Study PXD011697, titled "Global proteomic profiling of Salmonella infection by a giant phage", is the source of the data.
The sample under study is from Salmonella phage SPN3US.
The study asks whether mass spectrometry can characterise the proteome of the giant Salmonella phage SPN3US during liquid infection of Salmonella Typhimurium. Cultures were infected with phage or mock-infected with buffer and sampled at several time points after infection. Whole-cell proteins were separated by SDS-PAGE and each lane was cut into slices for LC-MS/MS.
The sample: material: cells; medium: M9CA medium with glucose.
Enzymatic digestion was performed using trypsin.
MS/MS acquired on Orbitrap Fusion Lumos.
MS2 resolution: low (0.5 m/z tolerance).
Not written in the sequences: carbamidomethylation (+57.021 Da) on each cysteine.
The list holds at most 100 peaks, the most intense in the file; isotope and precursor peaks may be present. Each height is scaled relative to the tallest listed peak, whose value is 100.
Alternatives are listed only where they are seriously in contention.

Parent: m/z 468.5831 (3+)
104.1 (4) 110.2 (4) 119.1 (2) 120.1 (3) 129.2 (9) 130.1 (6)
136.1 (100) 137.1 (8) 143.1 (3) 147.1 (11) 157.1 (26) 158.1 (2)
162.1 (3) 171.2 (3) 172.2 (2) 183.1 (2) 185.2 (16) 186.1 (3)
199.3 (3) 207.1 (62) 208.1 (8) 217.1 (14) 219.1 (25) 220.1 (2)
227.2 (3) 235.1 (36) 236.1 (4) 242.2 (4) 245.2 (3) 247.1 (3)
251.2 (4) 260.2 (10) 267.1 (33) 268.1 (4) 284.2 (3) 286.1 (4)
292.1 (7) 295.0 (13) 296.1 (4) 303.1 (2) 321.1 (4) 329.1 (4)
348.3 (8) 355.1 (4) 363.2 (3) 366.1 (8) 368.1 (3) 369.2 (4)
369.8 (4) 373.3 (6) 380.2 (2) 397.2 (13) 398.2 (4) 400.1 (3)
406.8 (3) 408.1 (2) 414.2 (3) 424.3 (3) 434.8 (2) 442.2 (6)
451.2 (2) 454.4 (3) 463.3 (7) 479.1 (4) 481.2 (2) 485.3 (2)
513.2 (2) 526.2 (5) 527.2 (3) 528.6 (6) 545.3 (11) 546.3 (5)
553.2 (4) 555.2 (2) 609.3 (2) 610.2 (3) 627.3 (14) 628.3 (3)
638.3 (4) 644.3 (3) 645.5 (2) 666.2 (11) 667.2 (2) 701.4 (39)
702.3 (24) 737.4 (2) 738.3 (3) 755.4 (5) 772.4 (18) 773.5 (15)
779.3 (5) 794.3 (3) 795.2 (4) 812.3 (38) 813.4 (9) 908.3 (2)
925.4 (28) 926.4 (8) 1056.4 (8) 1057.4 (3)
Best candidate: IAYMLGQTEHLK 0.99
Modified residues: none
Monoisotopic mass: 1402.7279 Da
Mass error: -0.3 ppm
Matched intensity: 35%
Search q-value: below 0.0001
Taxon: Salmonella phage
Measured neutral mass: 1402.727 Da
Order taken from the database: I1-A2
Annotated peaks:
- 147.1: y(1)
- 260.2: y(2)
- 397.2: y(3)
- 526.2: y(4)
- 627.3: y(5)
- 755.4: y(6)
- 812.3: y(7)
- 925.4: y(8)
- 1056.4: y(9)
- 185.2: b(2)
- 479.1: b(4)
- 157.1: a(2)
- 136.1: immonium Y
- 398.2: y(3) isotope
- 628.3: y(5) isotope
- 813.4: y(7) isotope
- 926.4: y(8) isotope
- 1057.4: y(9) isotope